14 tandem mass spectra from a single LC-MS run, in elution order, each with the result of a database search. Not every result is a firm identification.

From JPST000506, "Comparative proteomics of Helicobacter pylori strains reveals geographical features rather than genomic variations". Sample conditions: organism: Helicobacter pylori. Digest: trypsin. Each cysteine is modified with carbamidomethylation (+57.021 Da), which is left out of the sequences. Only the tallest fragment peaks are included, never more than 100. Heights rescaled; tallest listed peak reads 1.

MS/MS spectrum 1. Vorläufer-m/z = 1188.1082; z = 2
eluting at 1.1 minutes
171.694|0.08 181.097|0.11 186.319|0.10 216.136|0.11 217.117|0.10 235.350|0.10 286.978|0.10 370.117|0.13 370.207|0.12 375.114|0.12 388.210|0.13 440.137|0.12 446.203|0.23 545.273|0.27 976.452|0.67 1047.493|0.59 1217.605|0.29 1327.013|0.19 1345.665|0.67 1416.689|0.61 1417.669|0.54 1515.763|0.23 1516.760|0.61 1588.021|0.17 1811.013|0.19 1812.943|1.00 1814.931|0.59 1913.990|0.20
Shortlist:
1. FGVSATPTVVAGAAVAGGAAVESEEK (very low, 35%)
2. FGVSATPTVVAGAAVAGGVAAESEEK (very low, 25%)
3. FGVSATPTVVAGAAVAGGAVAESEEK (very low, 25%)
More than one sequence is compatible with the scan.
Measured neutral mass: 2374.202 Da
Peak labels (best match): 545.273 is b6-H2O, 976.452 is y10, 1047.493 is y11, 1217.605 is y13, 1345.665 is y15, 1416.689 is y16, 1515.763 is y17, 1812.943 is y20, 1913.990 is y21

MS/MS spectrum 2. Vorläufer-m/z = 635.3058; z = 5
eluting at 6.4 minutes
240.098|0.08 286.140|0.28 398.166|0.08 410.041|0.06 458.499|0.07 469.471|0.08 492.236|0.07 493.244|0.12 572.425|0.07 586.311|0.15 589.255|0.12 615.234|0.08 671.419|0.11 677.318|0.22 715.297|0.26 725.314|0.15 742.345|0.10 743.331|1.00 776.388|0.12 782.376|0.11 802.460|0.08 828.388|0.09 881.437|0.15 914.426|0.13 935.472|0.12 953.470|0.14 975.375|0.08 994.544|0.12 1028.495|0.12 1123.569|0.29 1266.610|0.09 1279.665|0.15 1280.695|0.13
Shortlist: unidentified
Measured neutral mass: 3171.493 Da

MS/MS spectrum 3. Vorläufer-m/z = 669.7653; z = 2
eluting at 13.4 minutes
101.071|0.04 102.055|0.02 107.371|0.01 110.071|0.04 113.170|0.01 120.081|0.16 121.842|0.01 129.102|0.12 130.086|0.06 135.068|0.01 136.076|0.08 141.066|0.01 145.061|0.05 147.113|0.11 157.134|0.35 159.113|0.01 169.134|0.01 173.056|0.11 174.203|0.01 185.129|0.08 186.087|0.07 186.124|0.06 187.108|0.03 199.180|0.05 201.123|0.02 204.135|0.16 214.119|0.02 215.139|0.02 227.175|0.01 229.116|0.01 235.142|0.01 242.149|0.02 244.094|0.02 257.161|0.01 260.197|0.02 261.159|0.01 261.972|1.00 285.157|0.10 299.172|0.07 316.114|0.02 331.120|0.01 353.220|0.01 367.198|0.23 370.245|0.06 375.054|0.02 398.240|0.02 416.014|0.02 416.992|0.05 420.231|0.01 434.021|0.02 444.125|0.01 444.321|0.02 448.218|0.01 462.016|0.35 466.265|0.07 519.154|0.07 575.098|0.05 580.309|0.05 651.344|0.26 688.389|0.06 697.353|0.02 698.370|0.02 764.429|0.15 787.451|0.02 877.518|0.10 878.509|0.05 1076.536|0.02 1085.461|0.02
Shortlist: no reliable match
Measured neutral mass: 1337.516 Da

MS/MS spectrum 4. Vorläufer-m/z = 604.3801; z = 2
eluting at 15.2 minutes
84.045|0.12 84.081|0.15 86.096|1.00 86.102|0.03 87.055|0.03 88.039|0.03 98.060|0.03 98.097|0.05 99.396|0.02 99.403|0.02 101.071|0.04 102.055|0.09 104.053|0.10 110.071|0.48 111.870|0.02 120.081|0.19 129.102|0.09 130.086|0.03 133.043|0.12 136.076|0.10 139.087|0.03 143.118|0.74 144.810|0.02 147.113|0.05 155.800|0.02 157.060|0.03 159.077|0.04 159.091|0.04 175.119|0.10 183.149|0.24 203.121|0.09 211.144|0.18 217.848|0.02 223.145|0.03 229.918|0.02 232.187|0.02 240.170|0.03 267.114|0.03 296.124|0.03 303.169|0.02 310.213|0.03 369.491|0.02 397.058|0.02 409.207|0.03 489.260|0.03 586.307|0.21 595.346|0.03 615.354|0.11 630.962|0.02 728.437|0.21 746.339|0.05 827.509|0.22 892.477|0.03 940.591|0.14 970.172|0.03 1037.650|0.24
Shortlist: unidentified
Measured neutral mass: 1206.746 Da

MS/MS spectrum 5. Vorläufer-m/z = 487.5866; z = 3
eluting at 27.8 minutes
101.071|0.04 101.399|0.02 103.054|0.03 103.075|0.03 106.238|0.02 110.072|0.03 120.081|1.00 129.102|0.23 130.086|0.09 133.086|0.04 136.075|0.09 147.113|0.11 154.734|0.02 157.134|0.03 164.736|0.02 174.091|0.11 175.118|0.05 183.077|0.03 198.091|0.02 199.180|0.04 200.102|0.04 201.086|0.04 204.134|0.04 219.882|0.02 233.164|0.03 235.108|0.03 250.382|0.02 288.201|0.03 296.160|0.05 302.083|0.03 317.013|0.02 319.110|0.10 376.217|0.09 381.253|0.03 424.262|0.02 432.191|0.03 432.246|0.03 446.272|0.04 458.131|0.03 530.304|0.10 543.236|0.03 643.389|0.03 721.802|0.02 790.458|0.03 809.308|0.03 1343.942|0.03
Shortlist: none found
Measured neutral mass: 1459.738 Da

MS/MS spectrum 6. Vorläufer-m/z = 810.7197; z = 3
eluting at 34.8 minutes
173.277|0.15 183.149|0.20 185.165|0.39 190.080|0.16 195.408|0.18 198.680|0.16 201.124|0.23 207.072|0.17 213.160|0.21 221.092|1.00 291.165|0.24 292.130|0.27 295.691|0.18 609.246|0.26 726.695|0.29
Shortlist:
1. YGAYSLSGEYAYDRPFLWGSK (low, 60%)
2. anything else (low, 40%)
Measured neutral mass: 2429.137 Da
Peak labels: 221.092 is b2, 291.165 is y3, 292.130 is b3

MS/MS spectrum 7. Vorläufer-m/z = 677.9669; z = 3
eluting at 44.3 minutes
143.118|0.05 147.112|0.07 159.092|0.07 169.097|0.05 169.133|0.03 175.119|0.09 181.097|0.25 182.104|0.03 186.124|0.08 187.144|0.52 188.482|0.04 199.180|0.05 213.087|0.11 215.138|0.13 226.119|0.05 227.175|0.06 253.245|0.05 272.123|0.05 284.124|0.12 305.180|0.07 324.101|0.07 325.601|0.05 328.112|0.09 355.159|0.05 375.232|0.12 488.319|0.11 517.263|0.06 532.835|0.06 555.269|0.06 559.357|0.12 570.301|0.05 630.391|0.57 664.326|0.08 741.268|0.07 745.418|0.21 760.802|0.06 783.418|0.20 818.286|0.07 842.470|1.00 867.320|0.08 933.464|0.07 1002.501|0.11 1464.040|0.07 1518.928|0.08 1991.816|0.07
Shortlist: no peptide assigned
Measured neutral mass: 2030.879 Da

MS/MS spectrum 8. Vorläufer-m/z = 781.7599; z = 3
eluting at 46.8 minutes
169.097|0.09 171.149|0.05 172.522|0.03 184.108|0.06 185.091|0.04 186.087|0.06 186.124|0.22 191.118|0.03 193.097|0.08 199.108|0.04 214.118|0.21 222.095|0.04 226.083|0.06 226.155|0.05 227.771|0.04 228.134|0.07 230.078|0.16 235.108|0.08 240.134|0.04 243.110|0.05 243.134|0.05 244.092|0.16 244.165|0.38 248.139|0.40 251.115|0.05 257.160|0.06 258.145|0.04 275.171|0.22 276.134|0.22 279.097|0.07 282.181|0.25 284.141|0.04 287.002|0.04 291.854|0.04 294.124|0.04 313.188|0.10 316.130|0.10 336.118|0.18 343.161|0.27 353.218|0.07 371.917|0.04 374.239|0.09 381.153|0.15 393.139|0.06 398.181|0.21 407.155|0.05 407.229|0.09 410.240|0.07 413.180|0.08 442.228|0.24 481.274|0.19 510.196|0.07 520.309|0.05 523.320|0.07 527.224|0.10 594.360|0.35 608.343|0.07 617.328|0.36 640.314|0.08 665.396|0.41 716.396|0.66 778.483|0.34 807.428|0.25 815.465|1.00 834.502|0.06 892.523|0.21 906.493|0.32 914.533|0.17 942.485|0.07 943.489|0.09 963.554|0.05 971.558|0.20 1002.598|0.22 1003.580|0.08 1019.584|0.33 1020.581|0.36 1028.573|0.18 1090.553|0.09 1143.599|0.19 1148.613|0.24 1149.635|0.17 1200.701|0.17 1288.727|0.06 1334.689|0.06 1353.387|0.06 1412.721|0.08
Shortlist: no peptide assigned
Measured neutral mass: 2342.258 Da

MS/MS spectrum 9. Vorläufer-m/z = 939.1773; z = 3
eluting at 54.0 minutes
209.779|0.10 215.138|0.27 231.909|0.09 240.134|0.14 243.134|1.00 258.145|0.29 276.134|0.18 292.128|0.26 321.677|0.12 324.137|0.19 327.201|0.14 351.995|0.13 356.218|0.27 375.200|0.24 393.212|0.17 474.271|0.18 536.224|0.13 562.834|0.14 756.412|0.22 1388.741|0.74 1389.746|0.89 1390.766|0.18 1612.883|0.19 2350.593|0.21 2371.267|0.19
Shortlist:
1. EILERVFFLYDVGLGYLTLGRDAR (low, 60%)
2. anything else (low, 40%)
Measured neutral mass: 2814.510 Da
Peak labels: 215.138 is a2, 243.134 is b2, 327.201 is internal VGLG, 356.218 is b3, 1390.766 is y13

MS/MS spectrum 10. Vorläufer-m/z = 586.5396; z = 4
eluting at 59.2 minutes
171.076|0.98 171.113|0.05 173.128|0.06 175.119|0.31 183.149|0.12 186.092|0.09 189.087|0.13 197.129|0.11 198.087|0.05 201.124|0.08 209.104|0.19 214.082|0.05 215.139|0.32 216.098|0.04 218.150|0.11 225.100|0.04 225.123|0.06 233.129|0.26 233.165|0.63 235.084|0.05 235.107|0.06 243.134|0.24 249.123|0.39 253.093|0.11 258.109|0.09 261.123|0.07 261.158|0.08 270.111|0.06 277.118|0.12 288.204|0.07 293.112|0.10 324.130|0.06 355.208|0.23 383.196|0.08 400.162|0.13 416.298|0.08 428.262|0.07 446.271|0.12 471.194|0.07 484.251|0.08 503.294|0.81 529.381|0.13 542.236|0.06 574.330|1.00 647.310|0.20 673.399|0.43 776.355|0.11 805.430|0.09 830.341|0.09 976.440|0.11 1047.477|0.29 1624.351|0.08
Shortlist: unidentified
Measured neutral mass: 2342.129 Da

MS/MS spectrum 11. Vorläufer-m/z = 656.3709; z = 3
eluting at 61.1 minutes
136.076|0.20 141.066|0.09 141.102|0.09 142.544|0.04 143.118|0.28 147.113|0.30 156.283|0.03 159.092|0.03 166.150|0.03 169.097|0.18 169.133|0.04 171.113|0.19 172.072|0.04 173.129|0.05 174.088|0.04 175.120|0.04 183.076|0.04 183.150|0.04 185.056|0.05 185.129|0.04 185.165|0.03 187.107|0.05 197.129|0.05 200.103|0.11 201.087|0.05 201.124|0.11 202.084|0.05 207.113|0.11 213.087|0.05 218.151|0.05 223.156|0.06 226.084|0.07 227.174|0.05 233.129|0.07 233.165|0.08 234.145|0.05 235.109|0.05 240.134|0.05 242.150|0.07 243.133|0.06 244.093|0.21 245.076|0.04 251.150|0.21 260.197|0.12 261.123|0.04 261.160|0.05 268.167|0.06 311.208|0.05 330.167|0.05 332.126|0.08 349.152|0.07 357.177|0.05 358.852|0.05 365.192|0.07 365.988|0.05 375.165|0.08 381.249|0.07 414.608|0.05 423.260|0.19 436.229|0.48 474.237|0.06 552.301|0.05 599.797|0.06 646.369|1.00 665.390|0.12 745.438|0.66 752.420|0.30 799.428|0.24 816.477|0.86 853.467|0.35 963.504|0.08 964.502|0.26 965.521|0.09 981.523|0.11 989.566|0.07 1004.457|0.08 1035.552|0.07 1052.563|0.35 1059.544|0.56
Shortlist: not identified
Measured neutral mass: 1966.091 Da

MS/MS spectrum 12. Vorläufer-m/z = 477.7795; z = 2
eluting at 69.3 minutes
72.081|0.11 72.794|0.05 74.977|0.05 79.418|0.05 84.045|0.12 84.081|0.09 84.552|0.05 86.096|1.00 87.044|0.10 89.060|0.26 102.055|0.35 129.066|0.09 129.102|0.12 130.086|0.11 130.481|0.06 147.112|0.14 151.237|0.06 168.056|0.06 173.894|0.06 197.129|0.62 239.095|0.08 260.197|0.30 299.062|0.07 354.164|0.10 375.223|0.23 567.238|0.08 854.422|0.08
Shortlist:
1. [-17.0265]-QIELLDLK (moderate, 70%)
2. anything else (very low, 30%)
Measured neutral mass: 953.544 Da
Peak labels: 84.045 is a1, 84.081 is imm(K-NH3), 86.096 is imm(L/I), 102.055 is imm(E), 129.102 is y1-H2O, 130.086 is y1-NH3, 147.112 is y1, 197.129 is a2, 260.197 is y2, 354.164 is b3, 375.223 is y3

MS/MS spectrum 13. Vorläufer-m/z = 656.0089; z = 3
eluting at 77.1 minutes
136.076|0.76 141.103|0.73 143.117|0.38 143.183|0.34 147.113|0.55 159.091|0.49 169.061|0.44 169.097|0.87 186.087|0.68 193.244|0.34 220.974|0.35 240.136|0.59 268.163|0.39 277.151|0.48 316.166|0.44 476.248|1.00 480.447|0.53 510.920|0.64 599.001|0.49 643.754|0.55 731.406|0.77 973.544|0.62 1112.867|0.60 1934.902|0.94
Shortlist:
1. GQFVVFSMPEIGVVGANSK (high, 90%)
Molecular formula: C89H140N22O26S | Mass error: +1.0 ppm | Intensity explained: 29% | Backbone bonds with an ion: 5 of 18 | Measured neutral mass: 1965.005 Da
Peak labels: 147.113 is y1, 169.061 is b2-NH3, 186.087 is b2, 476.248 is y5, 731.406 is y8, 973.544 is y10

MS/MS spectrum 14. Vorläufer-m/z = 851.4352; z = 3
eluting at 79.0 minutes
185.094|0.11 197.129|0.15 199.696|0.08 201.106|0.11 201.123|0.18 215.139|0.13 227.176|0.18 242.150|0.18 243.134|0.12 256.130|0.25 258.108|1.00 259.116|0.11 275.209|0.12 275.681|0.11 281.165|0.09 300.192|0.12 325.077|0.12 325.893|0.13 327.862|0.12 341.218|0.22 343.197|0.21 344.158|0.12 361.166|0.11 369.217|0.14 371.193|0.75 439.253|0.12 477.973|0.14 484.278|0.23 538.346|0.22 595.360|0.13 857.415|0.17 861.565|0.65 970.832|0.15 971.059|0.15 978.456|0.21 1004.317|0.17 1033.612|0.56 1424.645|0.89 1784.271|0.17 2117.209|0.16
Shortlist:
1. GAEILIYPSAIGFLEEDSNEEKK (high, 90%)
Molecular formula: C114H178N26O40 | Mass error: +5.6 ppm | Intensity explained: 41% | Backbone bonds with an ion: 5 of 22 | Measured neutral mass: 2551.284 Da
Peak labels: 242.150 is internal AIG, 256.130 is internal PSA, 258.108 is b3, 275.209 is y2, 343.197 is a4, 369.217 is internal PSAI, 371.193 is b4, 484.278 is b5, 1424.645 is y12